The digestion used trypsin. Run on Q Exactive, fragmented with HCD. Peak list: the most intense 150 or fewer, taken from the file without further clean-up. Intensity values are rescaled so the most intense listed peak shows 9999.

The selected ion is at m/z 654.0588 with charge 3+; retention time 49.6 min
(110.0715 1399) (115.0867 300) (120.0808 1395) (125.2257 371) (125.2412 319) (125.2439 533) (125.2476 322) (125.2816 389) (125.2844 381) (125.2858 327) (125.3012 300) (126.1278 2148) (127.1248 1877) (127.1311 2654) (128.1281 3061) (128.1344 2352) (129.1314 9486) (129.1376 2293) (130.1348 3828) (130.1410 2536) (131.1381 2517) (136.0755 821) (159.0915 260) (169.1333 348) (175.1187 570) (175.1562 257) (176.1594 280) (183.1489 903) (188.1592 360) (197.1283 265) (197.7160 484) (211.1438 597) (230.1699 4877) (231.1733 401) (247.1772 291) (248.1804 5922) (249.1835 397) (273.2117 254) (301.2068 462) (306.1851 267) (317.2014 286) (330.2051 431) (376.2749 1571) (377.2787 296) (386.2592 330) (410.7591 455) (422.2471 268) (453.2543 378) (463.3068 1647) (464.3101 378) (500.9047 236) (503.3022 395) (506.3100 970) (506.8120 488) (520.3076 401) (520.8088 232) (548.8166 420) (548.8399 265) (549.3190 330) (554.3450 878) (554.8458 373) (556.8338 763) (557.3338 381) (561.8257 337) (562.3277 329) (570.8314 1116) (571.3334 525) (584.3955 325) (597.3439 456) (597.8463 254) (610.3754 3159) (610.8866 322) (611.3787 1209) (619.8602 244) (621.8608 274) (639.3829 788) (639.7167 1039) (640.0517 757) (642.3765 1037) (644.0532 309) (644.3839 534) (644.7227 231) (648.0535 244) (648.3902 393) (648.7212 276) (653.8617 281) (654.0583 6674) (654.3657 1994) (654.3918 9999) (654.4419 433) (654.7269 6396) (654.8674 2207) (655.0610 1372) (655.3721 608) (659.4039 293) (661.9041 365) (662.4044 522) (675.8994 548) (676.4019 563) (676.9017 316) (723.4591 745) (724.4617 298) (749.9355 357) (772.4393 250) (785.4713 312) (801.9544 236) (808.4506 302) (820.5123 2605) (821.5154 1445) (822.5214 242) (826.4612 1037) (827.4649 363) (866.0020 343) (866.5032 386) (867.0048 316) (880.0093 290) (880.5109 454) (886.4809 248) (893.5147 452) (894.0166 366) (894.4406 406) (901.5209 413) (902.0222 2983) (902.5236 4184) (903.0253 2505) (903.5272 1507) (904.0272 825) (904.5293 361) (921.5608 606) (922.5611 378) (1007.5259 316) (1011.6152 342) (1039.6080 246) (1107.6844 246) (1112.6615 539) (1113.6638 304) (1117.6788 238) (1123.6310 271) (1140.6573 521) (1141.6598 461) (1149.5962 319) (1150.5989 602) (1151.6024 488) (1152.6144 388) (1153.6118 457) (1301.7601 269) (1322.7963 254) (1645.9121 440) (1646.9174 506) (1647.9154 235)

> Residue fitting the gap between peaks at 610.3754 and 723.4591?
Here the gap is 113.0837, a match for leucine or isoleucine (L/I) with its residue mass of 113.0841.

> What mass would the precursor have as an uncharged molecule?
It comes to 1959.155 Da, via (m/z − 1.00728) × 3.

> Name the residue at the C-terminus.
K (lysine).

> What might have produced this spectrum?
(tmt)-SSVRPSPVTPIFSK(tmt) (prob. 99%)

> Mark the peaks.
* 120.08 = imm. F
* 126.13 = reporter
* 127.12 = reporter
* 127.13 = reporter
* 128.13 = reporter
* 128.13 = reporter
* 129.13 = reporter
* 129.14 = reporter
* 130.13 = reporter
* 130.14 = reporter
* 131.14 = reporter
* 230.17 = tag ion
* 231.17 = tag ion isotope
* 317.20 = b1+
* 330.21 = b4++
* 376.27 = y1+
* 377.28 = y1+ isotope
* 410.76 = y5++
* 422.25 = b6++
* 463.31 = y2+
* 464.31 = y2+ isotope
* 503.30 = b3+
* 520.31 = b8++
* 520.81 = b8++ isotope
* 561.83 = b9-H2O++
* 562.33 = b9-H2O++ isotope
* 570.83 = b9++
* 571.33 = b9++ isotope
* 610.38 = y3+
* 611.38 = y3+ isotope
* 642.38 = b4-NH3+
* 648.05 = precursor-H2O+++
* 648.39 = precursor-H2O+++ isotope
* 648.72 = precursor-H2O+++ 2nd isotope
* 654.06 = precursor+++
* 654.39 = precursor+++ isotope
* 654.73 = precursor+++ 2nd isotope
* 655.06 = precursor+++ 3rd isotope
* 659.40 = b4+
* 675.90 = b11++
* 676.40 = b11++ isotope
* 676.90 = b11++ 2nd isotope
* 723.46 = y4+
* 724.46 = y4+ isotope
* 820.51 = y5+
* 821.52 = y5+ isotope
* 822.52 = y5+ 2nd isotope
* 826.46 = b6-NH3+
* 827.46 = b6-NH3+ isotope
* 921.56 = y6+
* 922.56 = y6+ isotope
* 1011.62 = a8+
* 1039.61 = b8+
* 1112.66 = a9+
* 1113.66 = a9+ isotope
* 1117.68 = y8+
* 1123.63 = b9-NH3+
* 1140.66 = b9+
* 1141.66 = b9+ isotope
* 1301.76 = y10+

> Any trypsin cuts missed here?
No site was missed.